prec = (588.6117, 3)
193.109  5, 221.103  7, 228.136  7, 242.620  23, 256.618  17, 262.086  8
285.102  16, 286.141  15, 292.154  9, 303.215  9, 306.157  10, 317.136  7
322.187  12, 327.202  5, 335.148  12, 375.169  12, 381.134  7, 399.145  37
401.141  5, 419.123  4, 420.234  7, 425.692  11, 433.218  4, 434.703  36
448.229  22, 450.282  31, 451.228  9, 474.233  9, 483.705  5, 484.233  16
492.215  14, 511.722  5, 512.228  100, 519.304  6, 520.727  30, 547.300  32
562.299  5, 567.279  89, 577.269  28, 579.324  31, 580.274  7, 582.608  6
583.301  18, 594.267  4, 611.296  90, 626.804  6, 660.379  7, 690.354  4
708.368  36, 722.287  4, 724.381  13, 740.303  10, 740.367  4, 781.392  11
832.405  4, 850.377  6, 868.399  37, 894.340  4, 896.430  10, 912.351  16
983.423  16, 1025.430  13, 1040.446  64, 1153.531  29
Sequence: HM(+15.99)NLVLGDC(+57.02)EEFRK
Probability: 95%
Monoisotopic mass: 1762.8131 Da
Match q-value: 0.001
Measured neutral mass: 1762.813 Da
Ions assigned: 512.228 (b4), 611.296 (b5), 567.279 (parent-CH4SO+++), 1040.446 (y8), 399.145 (b3), 868.399 (y6), 708.368 (y5), 434.703 (y6++), 547.300 (b5-CH4SO), 450.282 (y3), 579.324 (y4), 520.727 (y8++), 1153.531 (y9), 577.269 (y9++), 448.229 (b4-CH4SO), 583.301 (a5), 256.618 (b4++), 983.423 (y7), 484.233 (a4), 285.102 (b2), 286.141 (internal LGD), 492.215 (y7++), 724.381 (b6), 375.169 (internal M(+15.99)NL), 335.148 (b3-CH4SO), 896.430 (b8), 303.215 (y2), 262.086 (internal M(+15.99)N), 381.134 (b3-H2O), 228.136 (internal NL), 221.103 (b2-CH4SO), 660.379 (b6-CH4SO), 626.804 (y10++), 582.608 (parent-H2O+++), 327.202 (internal NLV), 562.299 (y4-NH3), 483.705 (y7-NH3++), 511.722 (y8-H2O++), 419.123 (internal C(+57.02)EE), 433.218 (internal EFR), 690.354 (y5-H2O), 594.267 (b5-NH3), 740.367 (y12++)

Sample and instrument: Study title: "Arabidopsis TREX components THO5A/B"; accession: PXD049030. Species sampled: Arabidopsis thaliana. Conditions of this sample: material: cultured cells; extract: IgG affinity purification of GS-tagged protein, in-gel tryptic digest. Proteins were proteolysed with trypsin. MS/MS acquired on maXis.